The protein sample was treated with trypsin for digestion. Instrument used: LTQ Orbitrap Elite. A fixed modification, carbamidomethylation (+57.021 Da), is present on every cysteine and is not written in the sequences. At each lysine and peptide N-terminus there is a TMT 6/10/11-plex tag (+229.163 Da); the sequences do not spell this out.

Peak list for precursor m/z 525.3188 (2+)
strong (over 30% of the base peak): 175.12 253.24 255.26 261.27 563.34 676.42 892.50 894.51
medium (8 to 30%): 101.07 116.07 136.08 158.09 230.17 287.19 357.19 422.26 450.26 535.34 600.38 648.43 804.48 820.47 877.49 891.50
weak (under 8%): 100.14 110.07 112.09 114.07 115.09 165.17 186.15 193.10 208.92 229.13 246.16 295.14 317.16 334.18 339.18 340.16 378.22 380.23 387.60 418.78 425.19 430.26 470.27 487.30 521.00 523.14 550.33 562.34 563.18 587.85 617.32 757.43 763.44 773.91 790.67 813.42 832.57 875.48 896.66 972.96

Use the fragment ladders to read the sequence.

In neutral form, the 2+ precursor at m/z 525.3188 has a mass of 1048.623 Da.

y fragments, read from the C-terminus, starting with one water and one proton (19.018):
y1 175.12: +156.10 = R
y2 246.16: +71.04 = A
y4 487.30: +241.14 = tentatively L/I + Q, order unknown
y5 600.38: +113.08 = L/I
y6 763.44: +163.06 = Y
From the end of the y ladder to the whole peptide (MH+): 286.19 = G with the terminal +229.16

The b series is read from the N-terminus and starts from a proton (1.007):
b1 287.19: +286.18 = G with the terminal +229.16
b2 450.26: +163.07 = Y
b3 563.34: +113.08 = L/I
b4 676.42: +113.08 = L/I
b5 804.48: +128.06 = Q
Between the last b ion and the whole peptide (MH+ - H2O): 227.14 = tentatively A + R, or L/I + N, or Q + V, order unknown

The matched peptide reads GYLIQAR and has a calculated mass of 1048.623 Da. The ladders do not distinguish L from I.

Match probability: 0.99
Ion assignments: 101.07 Q immonium; 112.09 R-NH3 immonium; 136.08 Y immonium; 158.09 y1-NH3; 175.12 y1; 229.13 y2-NH3; 230.17 cleaved tag; 246.16 y2; 287.19 b1; 357.19 y3-NH3; 422.26 a2; 450.26 b2; 470.27 y4-NH3; 487.30 y4; 535.34 a3; 563.34 b3; 600.38 y5; 648.43 a4; 676.42 b4; 763.44 y6; 804.48 b5